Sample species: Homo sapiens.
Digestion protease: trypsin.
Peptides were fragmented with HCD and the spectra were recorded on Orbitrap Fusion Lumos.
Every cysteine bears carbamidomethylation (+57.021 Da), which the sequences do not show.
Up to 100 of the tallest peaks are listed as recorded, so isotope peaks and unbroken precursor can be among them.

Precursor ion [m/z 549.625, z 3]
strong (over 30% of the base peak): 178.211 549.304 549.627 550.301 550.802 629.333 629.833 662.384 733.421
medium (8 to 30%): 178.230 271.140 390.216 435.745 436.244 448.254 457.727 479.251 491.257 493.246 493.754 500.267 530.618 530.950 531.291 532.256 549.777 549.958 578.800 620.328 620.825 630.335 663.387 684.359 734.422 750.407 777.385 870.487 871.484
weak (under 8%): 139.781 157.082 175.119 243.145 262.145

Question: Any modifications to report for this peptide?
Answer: The answer is yes: a diglycine remnant of ubiquitin on K2.

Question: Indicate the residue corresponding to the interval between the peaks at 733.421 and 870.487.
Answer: Observed difference: 137.066. Matching residue: histidine (H). Residue mass: 137.059.

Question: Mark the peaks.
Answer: y1 +R (175.119) | y4 +SVS (448.254) | y6 +LT (662.384) | y7 +A (733.421) | y8 +H (870.487) | y8^2 (435.745) | y11^2 +SAQ (578.800) | y12^2 +T (629.333) | y13^2 +K(+114.04) (750.407) | b2 +FK(+114.04) (390.216) | b3 +T (491.257) | b6 +SAQ (777.385) | b7^2 +H (457.727) | b8^2 +A (493.246) | y12-H2O^2 (620.328) | y12-NH3^2 (620.825) | b12-H2O^2 (684.359) | p^3 (549.627) | y8^2 isotope (436.244) | p^3 isotope (549.958) | y12^2 isotope (629.833) | y12^2 2nd isotope (630.335) | y6 isotope (663.387) | y7 isotope (734.422) | y8 isotope (871.484)

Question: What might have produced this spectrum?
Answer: {"FK(+114.04)TSAQHALTSVSR": "secure"}

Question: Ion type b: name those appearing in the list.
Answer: b2, b3, b6, b7 and b8.

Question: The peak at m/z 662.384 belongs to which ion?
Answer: m/z 662.384 is identified as y6, representing the last 6 residues (LTSVSR), charge 1+.

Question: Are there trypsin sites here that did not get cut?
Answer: Count: 0.

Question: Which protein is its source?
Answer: C-X-C chemokine receptor type 4 (CXCR4, P61073), residues 309 to 322.